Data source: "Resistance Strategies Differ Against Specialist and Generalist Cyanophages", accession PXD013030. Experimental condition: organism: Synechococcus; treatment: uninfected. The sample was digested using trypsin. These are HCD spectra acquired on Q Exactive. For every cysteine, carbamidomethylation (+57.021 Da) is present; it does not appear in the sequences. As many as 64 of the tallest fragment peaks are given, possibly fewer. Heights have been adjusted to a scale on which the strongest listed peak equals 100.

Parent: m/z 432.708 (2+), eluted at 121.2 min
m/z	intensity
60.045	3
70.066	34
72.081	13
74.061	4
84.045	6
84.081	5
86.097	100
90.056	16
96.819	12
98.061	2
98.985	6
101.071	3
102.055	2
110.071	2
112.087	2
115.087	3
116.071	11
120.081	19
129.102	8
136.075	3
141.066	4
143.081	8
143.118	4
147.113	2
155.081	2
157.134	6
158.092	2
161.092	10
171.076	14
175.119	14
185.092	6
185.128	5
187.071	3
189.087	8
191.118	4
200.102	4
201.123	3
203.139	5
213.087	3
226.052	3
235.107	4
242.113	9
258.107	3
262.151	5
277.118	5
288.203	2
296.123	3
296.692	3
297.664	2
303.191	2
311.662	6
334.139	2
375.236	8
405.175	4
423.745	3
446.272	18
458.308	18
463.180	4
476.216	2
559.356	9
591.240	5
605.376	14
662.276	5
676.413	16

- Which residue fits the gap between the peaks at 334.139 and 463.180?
  The gap amounts to 129.041; the matching residue is glutamate (E) at residue mass 129.043.

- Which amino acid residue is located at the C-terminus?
  Alanine, written A.

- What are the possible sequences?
  ADFEQALA
Confidence in the match: almost certain
Close rivals: nothing close

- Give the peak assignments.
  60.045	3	?
70.066	34	?
72.081	13	?
74.061	4	?
84.045	6	imm E-H2O
84.081	5	?
86.097	100	imm L/I
90.056	16	y1
96.819	12	?
98.061	2	?
98.985	6	?
101.071	3	imm Q
102.055	2	imm E
110.071	2	?
112.087	2	?
115.087	3	?
116.071	11	?
120.081	19	imm F
129.102	8	?
136.075	3	?
141.066	4	?
143.081	8	?
143.118	4	?
147.113	2	?
155.081	2	?
157.134	6	?
158.092	2	?
161.092	10	?
171.076	14	?
175.119	14	?
185.092	6	?
185.128	5	y2-H2O
187.071	3	b2
189.087	8	?
191.118	4	?
200.102	4	?
201.123	3	?
203.139	5	y2
213.087	3	?
226.052	3	?
235.107	4	?
242.113	9	?
258.107	3	?
262.151	5	?
277.118	5	?
288.203	2	?
296.123	3	?
296.692	3	?
297.664	2	?
303.191	2	?
311.662	6	?
334.139	2	b3
375.236	8	?
405.175	4	int FEQ
423.745	3	?
446.272	18	?
458.308	18	?
463.180	4	b4
476.216	2	int FEQA
559.356	9	?
591.240	5	b5
605.376	14	?
662.276	5	b6
676.413	16	?

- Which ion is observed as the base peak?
  The peak at m/z 86.097 belongs to imm L/I, i.e. the immonium ion of leucine or isoleucine.

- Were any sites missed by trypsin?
  Missed cleavages: none.

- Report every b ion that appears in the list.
  b2, b3, b4, b5 and b6.

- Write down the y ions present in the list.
  y1 and y2.